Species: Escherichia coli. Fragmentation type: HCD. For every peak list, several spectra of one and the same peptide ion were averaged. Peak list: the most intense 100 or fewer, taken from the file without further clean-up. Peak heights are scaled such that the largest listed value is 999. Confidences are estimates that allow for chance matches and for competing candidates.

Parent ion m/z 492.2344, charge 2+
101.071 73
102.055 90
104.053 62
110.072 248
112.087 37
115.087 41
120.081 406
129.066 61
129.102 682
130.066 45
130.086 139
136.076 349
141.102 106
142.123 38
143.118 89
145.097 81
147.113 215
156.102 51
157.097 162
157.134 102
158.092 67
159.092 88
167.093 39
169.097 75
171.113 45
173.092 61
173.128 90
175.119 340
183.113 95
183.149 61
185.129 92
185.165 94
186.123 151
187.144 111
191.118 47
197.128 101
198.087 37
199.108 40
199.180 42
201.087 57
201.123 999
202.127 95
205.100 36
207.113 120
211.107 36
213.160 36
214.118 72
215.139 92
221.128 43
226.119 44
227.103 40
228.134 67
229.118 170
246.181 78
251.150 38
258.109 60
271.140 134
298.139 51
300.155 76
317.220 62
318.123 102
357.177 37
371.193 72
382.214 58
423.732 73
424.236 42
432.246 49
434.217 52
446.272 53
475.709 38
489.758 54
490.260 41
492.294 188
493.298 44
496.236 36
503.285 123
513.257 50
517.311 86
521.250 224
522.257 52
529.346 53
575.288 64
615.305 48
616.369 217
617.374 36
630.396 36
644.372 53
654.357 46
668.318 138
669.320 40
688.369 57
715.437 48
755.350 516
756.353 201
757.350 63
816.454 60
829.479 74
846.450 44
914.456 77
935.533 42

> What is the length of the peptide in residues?
It has 8 residues.

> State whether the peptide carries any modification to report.
Yes, this peptide has carbamidomethylation on C7.

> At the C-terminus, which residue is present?
Residue: arginine (R).

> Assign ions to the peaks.
- 112.09: immonium R-NH3
- 120.08: immonium F
- 158.09: y1-NH3
- 175.12: y1
- 201.12: a2
- 202.13: a2 isotope
- 211.11: b2-H2O
- 229.12: b2
- 298.14: b3-H2O
- 318.12: y2-NH3
- 434.22: y3
- 521.25: y4
- 522.26: y4 isotope
- 668.32: y5
- 669.32: y5 isotope
- 755.35: y6
- 756.35: y6 isotope
- 757.35: y6 2nd isotope

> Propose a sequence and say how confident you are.
DISFSVC[Carbamidomethyl]R
Match confidence: high

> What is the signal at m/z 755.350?
That's y6 at m/z 755.350, in other words the last 6 residues (SFSVCR), charge 1+.

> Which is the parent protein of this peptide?
D-allose import ATP-binding protein AlsA (alsA, P32721), residues 281 to 288.